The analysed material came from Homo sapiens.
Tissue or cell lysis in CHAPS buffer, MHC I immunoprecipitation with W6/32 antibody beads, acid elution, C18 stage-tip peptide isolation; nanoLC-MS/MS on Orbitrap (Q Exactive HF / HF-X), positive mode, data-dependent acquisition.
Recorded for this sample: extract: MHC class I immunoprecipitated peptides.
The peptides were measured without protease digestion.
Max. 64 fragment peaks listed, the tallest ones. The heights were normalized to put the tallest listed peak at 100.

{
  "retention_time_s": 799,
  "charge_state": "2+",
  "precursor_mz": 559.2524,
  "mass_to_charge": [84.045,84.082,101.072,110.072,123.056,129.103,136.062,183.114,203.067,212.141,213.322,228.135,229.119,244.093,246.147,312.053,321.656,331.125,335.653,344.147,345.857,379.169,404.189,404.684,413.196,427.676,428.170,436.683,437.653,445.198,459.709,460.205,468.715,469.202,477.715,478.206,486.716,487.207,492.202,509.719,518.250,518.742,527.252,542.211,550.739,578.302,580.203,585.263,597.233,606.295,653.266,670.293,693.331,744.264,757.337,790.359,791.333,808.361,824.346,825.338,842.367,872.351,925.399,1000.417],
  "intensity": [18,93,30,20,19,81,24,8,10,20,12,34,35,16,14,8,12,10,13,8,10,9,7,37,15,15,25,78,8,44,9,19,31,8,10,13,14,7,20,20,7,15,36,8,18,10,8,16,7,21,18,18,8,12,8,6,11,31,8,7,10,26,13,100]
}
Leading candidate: KM(ox)QEHSDQV
P(correct): 0.99
Theoretical neutral mass: 1116.4870 Da | Share of listed intensity explained: 59% | Bond coverage: 7 of 8 | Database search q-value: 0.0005 | Protein match: DNA replication licensing factor MCM7 (MCM7, P33993) | Location: 236-244 | Measured neutral mass: 1116.490 Da | Residues the ladder does not order: K1-M2
Assignments: y2+ +QV at 246.147, y5+ +HSD at 585.263, y7+ +QE at 842.367, b3+ +KM(ox)Q at 404.189, b5+ +EH at 670.293, b5++ at 335.653, b6+ +S at 757.337, b6++ at 379.169, b7+ +D at 872.351, b7++ at 436.683, b8+ +Q at 1000.417, y2-H2O+ at 228.135, y2-NH3+ at 229.119, y3-NH3+ at 344.147, y7-H2O+ at 824.346, y7-NH3+ at 825.338, y8-CH4SO+ at 925.399, b2-CH4SO+ at 212.141, b5-NH3+ at 653.266, b6-CH4SO+ at 693.331, b7-CH4SO+ at 808.361, b7-H2O++ at 427.676, b7-NH3++ at 428.170, b8-NH3++ at 492.202, precursor-CH4SO++ at 527.252, precursor-NH3++ at 550.739, int SDQ at 331.125, imm. E-H2O at 84.045, imm. K-NH3 at 84.082, imm. Q at 101.072, imm. H at 110.072